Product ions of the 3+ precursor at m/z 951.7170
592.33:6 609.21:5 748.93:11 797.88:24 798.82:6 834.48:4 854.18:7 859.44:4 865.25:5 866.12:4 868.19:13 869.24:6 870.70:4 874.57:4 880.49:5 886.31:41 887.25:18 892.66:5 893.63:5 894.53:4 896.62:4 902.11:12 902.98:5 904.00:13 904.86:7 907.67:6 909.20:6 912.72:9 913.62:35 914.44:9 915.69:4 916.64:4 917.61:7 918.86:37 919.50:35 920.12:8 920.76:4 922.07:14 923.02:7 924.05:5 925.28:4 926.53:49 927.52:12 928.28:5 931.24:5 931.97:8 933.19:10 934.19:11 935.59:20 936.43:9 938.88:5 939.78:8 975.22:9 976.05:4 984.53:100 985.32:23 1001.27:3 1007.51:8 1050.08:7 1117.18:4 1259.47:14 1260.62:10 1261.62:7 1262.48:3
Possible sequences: {"GPPEGSETMPYIDES[+79.9663]PTM[+15.9949]S[+79.9663]PQLSAR": 0.65, "GPPEGSETMPYIDES[+79.9663]PTM[+15.9949]SPQLS[+79.9663]AR": 0.20}
The site of the modification is ambiguous.
Organism: Mus musculus | Observed mass: 2852.129 Da
Fragment annotation for the first candidate:
* 748.93 = y_13-H3PO4^2
* 797.88 = y_13^2
* 868.19 = b_9-H2O
* 869.24 = b_9-H2O isotope
* 886.31 = b_9
* 887.25 = b_9 isotope
* 918.86 = parent-H3PO4^3
* 984.53 = y_16^2
* 1050.08 = y_17^2
* 1259.47 = b_12
* 1260.62 = b_12 isotope

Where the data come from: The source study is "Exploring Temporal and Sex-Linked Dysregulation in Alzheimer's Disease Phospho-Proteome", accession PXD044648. Material from Mus musculus was analysed. The sample: material: hippocampus; time: 9 months of age; extract: TiO2-enriched phosphopeptides. Protease: trypsin. Note that the data were acquired on LTQ Orbitrap Elite with CID fragmentation. Fragment masses are of low resolution, good to about 0.5 m/z.